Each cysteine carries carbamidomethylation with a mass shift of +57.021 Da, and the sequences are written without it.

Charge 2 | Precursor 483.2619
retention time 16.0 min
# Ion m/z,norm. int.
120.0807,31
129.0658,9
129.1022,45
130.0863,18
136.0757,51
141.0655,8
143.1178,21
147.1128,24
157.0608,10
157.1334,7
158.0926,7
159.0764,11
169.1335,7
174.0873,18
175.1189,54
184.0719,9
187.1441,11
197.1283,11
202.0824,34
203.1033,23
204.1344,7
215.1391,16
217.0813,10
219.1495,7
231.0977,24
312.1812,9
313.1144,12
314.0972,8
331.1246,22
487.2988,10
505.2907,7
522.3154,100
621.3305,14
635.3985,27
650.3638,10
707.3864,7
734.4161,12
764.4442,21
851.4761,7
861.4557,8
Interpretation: NSELPIHR [firm, 99%]
Chemical formula: C41H68N14O13 | Theoretical neutral mass: 964.5090 Da | Precursor error: +0.2 ppm | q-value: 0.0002 | Protein: Amino acid transporter heavy chain SLC3A1 (SLC3A1, E1C011) | Taxon: Gallus gallus
Identified fragments:
  175.1189 y1
  312.1812 y2
  522.3154 y4
  635.3985 y5
  764.4442 y6
  851.4761 y7
  202.0824 b2
  331.1246 b3
  158.0926 y1-NH3
  505.2907 y4-NH3
  184.0719 b2-H2O
  313.1144 b3-H2O
  314.0972 b3-NH3
  174.0873 a2
  217.0813 internal SE

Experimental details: Material from Gallus gallus was analysed. The study asks how gut bacteria of laying hens use myo-inositol, using anaerobic enrichment cultures from ileal and caecal digesta of three hens grown in minimal medium without myo-inositol, with unlabelled myo-inositol or with 13C-labelled myo-inositol. Cultures were sampled over a 36 h time course for metaproteomics with protein stable-isotope probing and 13C-NMR metabolomics. Culture cell pellets washed in PBS, lysed in SDS buffer, SDS-PAGE with in-gel trypsin digestion, C18 stage-tip cleanup; label-free LC-MS/MS on Orbitrap; protein-SIP analysis with Sipros4. The sample: material: enrichment culture cell pellet from caecal digesta; treatment: 13C-labelled myo-inositol, 1 mM; dose: 1 mM; time: 8 hour incubation; medium: anaerobic minimal medium, 39 °C. enzyme=trypsin. Note that the data were acquired on Q Exactive HF with HCD fragmentation.